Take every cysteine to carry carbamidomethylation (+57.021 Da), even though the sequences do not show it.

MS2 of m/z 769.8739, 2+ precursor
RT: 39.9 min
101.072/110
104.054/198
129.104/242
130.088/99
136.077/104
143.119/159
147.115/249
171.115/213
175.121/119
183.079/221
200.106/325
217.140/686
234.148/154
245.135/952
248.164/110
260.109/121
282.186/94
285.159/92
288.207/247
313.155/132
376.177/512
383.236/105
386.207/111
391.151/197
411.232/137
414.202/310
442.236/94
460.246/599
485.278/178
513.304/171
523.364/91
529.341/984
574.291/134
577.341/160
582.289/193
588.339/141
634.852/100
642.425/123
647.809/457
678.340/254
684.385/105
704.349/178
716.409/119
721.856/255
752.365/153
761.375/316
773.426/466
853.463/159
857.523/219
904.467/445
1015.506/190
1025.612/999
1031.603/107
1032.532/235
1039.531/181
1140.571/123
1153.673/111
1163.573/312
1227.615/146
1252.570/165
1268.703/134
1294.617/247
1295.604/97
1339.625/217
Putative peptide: MLMMQMGQKPSEK (very strong, 99%)
Calculated monoisotopic mass: 1537.7125 Da
Matched intensity: 46%
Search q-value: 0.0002
Measured neutral mass: 1537.733 Da
Order not fixed by the main ion series: P10-E12
Ion assignments: y1+ = 147.115, y4+ = 460.246, y5+ = 588.339, y6+ = 716.409, y7+ = 773.426, y8+ = 904.467, y9+ = 1032.532, y10+ = 1163.573, y10++ = 582.289, y11+ = 1294.617, y11++ = 647.809, y12++ = 704.349, b2+ = 245.135, b3+ = 376.177, y1-H2O+ = 129.104, y1-NH3+ = 130.088, y4-H2O+ = 442.236, y9-NH3+ = 1015.506, a2+ = 217.140, int MQ = 260.109, int MMQ = 391.151, immonium Q = 101.072, immonium M = 104.054
Probably mixed in: GLVDGAPAPIKEGVSK, charge 2, m/z 769.44; its peaks: b2+ = 171.115, y2+ = 234.148, y8+ = 857.523, y10+ = 1025.612, y12+ = 1153.673, y13+ = 1268.703

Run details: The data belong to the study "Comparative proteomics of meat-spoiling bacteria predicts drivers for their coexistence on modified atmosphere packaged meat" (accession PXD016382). Sample details: material: bacterial cells; medium: meat simulation medium; time: exponential growth phase. The proteins were cleaved with trypsin. Tandem mass spectra were obtained on Q Exactive HF-X by means of HCD fragmentation.